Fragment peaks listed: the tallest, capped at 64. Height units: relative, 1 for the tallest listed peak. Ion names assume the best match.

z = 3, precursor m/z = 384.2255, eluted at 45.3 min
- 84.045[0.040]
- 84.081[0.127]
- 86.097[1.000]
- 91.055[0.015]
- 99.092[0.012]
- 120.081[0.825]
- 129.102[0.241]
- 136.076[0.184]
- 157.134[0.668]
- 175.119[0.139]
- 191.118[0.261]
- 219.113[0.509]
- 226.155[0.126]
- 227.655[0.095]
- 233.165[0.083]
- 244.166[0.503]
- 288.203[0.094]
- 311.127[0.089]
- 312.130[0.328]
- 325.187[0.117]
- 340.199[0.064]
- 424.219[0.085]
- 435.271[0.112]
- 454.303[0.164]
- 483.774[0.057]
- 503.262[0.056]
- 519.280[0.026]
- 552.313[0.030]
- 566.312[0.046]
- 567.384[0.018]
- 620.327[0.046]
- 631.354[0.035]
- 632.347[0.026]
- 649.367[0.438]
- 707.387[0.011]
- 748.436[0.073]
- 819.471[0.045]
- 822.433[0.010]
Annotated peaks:
84.08 → K-NH3 immonium
86.10 → L/I immonium
120.08 → F immonium
129.10 → y1-H2O
136.08 → Y immonium
157.13 → a2
191.12 → internal-FA-CO
219.11 → internal-FA
226.16 → internal-PK
325.19 → y5 2+
340.20 → internal-PKN
424.22 → y3
483.77 → y8 2+
503.26 → internal-PKNY
552.31 → y4
632.35 → y5-NH3
649.37 → y5
748.44 → y6
819.47 → y7
Matches:
1. ALFAVPKNYK: 99%
PTMs: none
Calculated mass: 1149.6546 Da
Share of listed intensity explained: 73%
Cleavages seen: 6 of 9
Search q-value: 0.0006
Protein: Cleavage and polyadenylation specificity factor subunit 5 (Nudt21, Q9CQF3)
Species: Mus musculus
Precursor neutral mass: 1149.655 Da

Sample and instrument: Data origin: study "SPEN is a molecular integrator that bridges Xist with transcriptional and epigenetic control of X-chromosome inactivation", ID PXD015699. The sample material stems from Mus musculus. The sample was digested using trypsin. Spectra from Q Exactive HF-X, fragmentation method HCD.